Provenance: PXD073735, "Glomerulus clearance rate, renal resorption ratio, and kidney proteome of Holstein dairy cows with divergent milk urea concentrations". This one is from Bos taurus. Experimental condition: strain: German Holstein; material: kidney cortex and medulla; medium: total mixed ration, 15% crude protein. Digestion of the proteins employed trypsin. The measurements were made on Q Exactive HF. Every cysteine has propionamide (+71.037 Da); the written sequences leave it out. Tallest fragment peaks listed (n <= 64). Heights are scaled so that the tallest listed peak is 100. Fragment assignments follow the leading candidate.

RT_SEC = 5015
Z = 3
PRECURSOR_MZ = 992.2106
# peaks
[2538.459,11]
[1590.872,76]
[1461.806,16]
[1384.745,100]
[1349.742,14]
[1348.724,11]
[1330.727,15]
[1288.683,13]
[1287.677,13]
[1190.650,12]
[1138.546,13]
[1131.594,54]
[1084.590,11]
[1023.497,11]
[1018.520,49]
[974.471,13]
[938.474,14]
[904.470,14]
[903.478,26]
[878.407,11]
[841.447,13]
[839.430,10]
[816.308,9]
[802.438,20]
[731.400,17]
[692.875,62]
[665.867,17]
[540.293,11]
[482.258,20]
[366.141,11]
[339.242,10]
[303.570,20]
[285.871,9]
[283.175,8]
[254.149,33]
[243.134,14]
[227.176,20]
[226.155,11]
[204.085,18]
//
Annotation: 227.176: b2, 243.134: internal LE, 254.149: internal PGV, 482.258: internal PGVLD, 665.867: b13-H2O(2+), 692.875: y13(2+), 731.400: y6, 802.438: y7, 903.478: y8, 1018.520: y9, 1131.594: y10, 1287.677: y12, 1288.683: y12 M+1, 1330.727: b13-H2O, 1348.724: b13, 1384.745: y13, 1461.806: b14, 1590.872: b15
Proposed peptide: LLLLDLSHN(+0.98)GLSALEPGVLDTANVETLR
Match confidence: favoured, 75%
Precursor neutral mass: 2973.610 Da